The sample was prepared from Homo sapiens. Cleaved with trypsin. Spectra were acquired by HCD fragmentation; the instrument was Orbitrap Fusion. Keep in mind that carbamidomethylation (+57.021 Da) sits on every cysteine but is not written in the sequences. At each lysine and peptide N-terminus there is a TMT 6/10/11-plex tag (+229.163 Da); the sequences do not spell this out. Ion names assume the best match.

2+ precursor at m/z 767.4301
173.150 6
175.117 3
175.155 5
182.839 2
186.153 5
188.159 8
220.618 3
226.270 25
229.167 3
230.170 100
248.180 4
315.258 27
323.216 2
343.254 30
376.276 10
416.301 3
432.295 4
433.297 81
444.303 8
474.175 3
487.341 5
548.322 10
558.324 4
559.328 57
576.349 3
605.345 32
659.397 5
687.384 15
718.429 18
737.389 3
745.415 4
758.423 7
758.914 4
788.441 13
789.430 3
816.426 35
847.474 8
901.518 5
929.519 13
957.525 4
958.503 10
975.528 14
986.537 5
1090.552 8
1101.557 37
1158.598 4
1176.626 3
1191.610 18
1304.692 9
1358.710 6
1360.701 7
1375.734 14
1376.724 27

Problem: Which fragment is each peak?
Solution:
y1	376.28
y2	433.30
y3	548.32
y4	605.35
y5	718.43
y6	847.47
y7	975.53
y8	1090.55
y9	1191.61
b1	343.25
b2	444.30
b3	559.33
b4	687.38
b5	816.43
b6	929.52
b7	986.54
b8	1101.56
b9	1158.60
y7-H2O	957.53
y7-NH3	958.50
a1	315.26
a2	416.30
a6	901.52
prec-H2O++	758.42
prec-NH3++	758.91
whole tag	230.17

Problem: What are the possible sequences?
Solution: LTDQEIGDGK
Confidence: confident

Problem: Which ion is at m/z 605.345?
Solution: That peak, m/z 605.345, is y4: the last 4 residues (GDGK), charge 1+.

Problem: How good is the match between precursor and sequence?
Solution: The m/z should be 767.4299 in theory, so the error is +0.3 ppm.